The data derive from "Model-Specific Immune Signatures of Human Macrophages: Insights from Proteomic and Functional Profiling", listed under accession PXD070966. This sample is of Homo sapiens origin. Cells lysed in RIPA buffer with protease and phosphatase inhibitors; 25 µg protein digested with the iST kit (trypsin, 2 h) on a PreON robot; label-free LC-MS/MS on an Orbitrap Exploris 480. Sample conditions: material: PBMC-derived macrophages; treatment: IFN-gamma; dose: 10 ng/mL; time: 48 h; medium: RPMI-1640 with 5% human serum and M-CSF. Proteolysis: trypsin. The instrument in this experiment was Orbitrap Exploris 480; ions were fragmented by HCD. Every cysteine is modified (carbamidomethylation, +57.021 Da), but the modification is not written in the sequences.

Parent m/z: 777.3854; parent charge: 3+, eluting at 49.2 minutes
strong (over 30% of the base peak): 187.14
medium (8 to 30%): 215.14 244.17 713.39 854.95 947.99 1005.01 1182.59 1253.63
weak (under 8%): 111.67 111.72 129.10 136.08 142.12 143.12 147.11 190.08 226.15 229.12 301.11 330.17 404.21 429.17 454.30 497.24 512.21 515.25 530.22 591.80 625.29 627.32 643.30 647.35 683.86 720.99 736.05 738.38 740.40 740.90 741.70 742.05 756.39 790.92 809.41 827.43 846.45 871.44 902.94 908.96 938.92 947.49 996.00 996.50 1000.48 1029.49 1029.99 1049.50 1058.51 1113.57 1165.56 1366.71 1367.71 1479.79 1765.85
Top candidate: no confident match